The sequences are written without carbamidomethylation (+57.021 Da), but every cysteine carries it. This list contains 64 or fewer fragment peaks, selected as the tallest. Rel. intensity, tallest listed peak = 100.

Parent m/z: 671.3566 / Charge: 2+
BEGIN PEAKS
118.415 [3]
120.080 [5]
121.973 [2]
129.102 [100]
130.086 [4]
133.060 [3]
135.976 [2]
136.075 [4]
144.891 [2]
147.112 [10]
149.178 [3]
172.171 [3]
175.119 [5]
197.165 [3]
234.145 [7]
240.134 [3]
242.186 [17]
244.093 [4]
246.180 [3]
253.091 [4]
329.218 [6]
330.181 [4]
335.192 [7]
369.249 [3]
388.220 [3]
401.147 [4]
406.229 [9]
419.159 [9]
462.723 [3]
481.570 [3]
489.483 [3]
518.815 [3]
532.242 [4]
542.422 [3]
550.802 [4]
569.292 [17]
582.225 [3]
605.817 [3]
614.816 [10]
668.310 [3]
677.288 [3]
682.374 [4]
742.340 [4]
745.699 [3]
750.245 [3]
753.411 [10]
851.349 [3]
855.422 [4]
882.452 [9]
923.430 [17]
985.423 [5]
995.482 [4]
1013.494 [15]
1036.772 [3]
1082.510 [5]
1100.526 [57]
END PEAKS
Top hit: LKSMEAIYATSK (99%)
Mods: none | Formula: C59H100N14O19S | Calculated mass: 1340.7010 Da | Precursor mass error: -1.7 ppm | Bonds covered: 11 of 11 | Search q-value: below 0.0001 | Protein match: Efflux transporter, RND family, MFP subunit (Fjoh_4286, A5FBW7) | Species: Flavobacterium johnsoniae | Neutral mass: 1340.699 Da | Order not shown by the fragments: none
Labelled peaks: 129.102 -> y1-H2O, 1100.526 -> y10, 242.186 -> b2, 569.292 -> y5, 1013.494 -> y9, 614.816 -> y11 2+, 147.112 -> y1, 753.411 -> y7, 406.229 -> y4, 419.159 -> internal SMEA, 882.452 -> y8, 335.192 -> y3, 234.145 -> y2, 329.218 -> b3, 1082.510 -> y10-H2O, 130.086 -> y1-NH3, 136.075 -> Imm-Y, 995.482 -> y9-H2O, 682.374 -> y6, 388.220 -> y4-H2O

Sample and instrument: Organism of origin: Flavobacterium johnsoniae UW101. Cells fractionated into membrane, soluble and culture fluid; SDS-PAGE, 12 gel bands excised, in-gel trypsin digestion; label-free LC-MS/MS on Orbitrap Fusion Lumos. Cleavage enzyme: trypsin. The instrument used was Orbitrap Fusion Lumos.